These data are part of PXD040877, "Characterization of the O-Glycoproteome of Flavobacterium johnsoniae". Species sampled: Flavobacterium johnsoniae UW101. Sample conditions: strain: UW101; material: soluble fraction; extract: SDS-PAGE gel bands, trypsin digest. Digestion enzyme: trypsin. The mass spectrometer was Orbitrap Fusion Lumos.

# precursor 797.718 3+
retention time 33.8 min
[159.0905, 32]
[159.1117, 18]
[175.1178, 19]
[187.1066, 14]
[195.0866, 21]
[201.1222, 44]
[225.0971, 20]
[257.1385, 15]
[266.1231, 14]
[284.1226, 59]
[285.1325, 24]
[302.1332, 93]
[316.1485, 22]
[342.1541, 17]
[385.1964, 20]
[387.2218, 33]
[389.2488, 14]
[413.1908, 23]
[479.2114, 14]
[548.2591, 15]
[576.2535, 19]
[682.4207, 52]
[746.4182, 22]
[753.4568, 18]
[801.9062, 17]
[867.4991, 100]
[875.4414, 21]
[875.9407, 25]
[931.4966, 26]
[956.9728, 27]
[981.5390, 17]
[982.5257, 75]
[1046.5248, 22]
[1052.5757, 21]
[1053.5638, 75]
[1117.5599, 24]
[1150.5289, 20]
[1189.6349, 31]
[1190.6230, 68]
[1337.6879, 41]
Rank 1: VSDIYFAGHFHAN(deam)NAPM(ox)ILTR, 0.85; something unlisted, 0.15
Theoretical neutral mass: 2390.1478 Da; Intensity explained: 66%; Cleavages seen: 8 of 20; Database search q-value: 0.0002; Protein match: Saccharopine dehydrogenase [NAD(+), L-lysine-forming] (Fjoh_4787, A5FAH7); Position in protein: 258-278; Protein's organism: Flavobacterium johnsoniae; Observed mass: 2390.132 Da
Fragment matches: 159.1117 [a2], 175.1178 [y1], 187.1066 [b2], 266.1231 [internal AGH], 284.1226 [b3-H2O], 302.1332 [b3], 316.1485 [internal SDI], 342.1541 [internal GHF], 389.2488 [y3], 413.1908 [internal FAGH], 479.2114 [internal SDIY], 682.4207 [y6-CH4SO], 746.4182 [y6], 753.4568 [y7-CH4SO], 867.4991 [y8-CH4SO], 931.4966 [y8], 982.5257 [y9-CH4SO], 1046.5248 [y9], 1053.5638 [y10-CH4SO], 1117.5599 [y10], 1190.6230 [y11-CH4SO], 1337.6879 [y12-CH4SO]